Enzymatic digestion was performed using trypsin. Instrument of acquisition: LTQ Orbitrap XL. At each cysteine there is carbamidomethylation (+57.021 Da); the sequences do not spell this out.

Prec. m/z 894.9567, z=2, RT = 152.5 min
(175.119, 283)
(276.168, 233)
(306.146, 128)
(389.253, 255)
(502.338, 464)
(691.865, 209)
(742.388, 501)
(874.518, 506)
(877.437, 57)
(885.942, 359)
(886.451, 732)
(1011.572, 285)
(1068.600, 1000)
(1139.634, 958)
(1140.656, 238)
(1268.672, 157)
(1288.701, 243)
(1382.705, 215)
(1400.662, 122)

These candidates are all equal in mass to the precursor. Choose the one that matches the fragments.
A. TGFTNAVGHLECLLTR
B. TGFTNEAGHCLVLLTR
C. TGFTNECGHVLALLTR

Option: B; peptide: TGFTNEAGHCLVLLTR. The number of matched b and y ions is 10 for A, 14 for B and 11 for C.

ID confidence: near certain, 99%
Annotation:
  175.119 y1
  276.168 y2
  389.253 y3
  502.338 y4
  874.518 y7
  1011.572 y8
  1068.600 y9
  1139.634 y10
  1268.672 y11
  1382.705 y12
  691.865 y12^2
  742.388 y13^2
  306.146 b3
  1400.662 b13
  885.942 prec-H2O^2
  886.451 prec-NH3^2